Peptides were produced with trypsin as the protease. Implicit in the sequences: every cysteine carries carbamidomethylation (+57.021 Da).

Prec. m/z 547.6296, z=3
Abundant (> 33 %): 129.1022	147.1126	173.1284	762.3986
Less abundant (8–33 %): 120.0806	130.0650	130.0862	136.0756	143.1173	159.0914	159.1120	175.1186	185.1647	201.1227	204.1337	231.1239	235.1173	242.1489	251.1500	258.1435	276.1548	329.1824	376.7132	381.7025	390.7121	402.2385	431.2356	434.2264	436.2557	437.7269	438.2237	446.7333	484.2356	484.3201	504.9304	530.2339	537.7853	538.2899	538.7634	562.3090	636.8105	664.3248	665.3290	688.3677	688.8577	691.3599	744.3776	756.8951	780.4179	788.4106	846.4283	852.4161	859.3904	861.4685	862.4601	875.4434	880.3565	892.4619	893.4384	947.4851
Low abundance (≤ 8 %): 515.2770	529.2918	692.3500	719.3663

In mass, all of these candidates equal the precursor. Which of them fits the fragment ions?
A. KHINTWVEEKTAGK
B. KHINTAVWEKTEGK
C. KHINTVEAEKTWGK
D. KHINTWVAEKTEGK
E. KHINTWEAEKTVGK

Candidate D: KHINTWVAEKTEGK. Match counts for b and y ions: 11 for A, 8 for B, 5 for C, 14 for D and 9 for E.

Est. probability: 0.99
Ions assigned: 147.1126 = y1+, 204.1337 = y2+, 434.2264 = y4+, 562.3090 = y5+, 691.3599 = y6+, 762.3986 = y7+, 381.7025 = y7++, 861.4685 = y8+, 431.2356 = y8++, 688.3677 = y12++, 756.8951 = y13++, 504.9304 = y13+++, 780.4179 = b6+, 390.7121 = b6++, 719.3663 = b12++, 129.1022 = y1-H2O+, 130.0862 = y1-NH3+, 744.3776 = y7-H2O+, 515.2770 = y9-H2O++, 862.4601 = b7-NH3+, 329.1824 = internal-INT, 159.0914 = imm. W